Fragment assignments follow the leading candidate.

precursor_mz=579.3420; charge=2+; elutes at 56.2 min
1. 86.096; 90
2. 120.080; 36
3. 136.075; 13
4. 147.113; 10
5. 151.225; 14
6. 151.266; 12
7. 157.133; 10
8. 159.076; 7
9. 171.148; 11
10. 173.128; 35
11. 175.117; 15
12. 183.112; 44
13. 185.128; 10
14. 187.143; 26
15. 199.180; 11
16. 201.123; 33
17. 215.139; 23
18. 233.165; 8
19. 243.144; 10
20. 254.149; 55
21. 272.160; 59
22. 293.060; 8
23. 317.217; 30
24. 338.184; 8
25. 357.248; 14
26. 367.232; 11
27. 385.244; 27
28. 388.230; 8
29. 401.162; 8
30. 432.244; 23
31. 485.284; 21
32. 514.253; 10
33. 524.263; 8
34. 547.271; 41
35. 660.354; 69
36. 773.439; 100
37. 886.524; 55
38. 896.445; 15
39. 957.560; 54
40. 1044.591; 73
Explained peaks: imm L/I = 86.096, y1+ = 147.113, internal-AL-CO = 157.133, internal-SA = 159.076, a2+ = 173.128, b2-H2O+ = 183.112, internal-AL = 185.128, b2+ = 201.123, b3-H2O+ = 254.149, b3+ = 272.160, y3+ = 317.217, a4+ = 357.248, b4-H2O+ = 367.232, b4+ = 385.244, y4+ = 432.244, y5+ = 547.271, y6+ = 660.354, y7+ = 773.439, y8+ = 886.524, y9+ = 957.560, y10+ = 1044.591
Interpretation: ISALLIDDGLK (confidence 99%)
Mods: none | Molecular formula: C52H92N12O17 | Calculated monoisotopic mass: 1156.6703 Da | Mass error: -0.8 ppm | Observed mass: 1156.669 Da | Order not shown by the fragments: G9-L10

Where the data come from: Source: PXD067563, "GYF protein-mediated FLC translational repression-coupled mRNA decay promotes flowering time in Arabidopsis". This one is from Arabidopsis thaliana. Conditions of this sample: material: seedlings; time: 1 week old; genotype: wild type; treatment: GFP-Trap pull-down; extract: GFP-Trap immunoprecipitate, on-bead digest. The peptides come from proteins digested with trypsin. Peptides were fragmented with HCD and the spectra were recorded on Orbitrap Eclipse.